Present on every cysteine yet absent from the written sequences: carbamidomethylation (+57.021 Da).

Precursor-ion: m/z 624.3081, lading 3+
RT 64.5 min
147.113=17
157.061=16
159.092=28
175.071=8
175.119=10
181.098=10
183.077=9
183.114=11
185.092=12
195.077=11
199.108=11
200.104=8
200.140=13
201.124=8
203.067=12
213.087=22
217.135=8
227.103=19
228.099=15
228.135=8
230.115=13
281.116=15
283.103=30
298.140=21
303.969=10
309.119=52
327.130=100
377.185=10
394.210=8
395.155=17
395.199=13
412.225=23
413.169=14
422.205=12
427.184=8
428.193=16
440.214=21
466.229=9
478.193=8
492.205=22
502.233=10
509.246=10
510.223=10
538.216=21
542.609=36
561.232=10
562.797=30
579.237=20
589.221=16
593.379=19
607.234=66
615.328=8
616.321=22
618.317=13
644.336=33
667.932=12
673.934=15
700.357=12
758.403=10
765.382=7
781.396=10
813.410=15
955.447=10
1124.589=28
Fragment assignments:
157.061  b2-H2O
175.071  b2
175.119  y1
228.099  b3-H2O
230.115  y4-NH3++
542.609  y14+++
562.797  y10++
618.317  y11-NH3++
644.336  y6
700.357  y12++
781.396  y7
813.410  y14++
1124.589  y10
Proposed sequence: SSAPEFQPVFHPADSVR
ID confidence: 0.90
Mods: none | Chemical formula: C84H123N23O26 | Calculated mass: 1869.9010 Da | Bond coverage: 7 of 16

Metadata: Species: Bos taurus. Sample details: material: testes parenchyma. The digesting enzyme was trypsin. Spectra were recorded on Q Exactive using HCD fragmentation.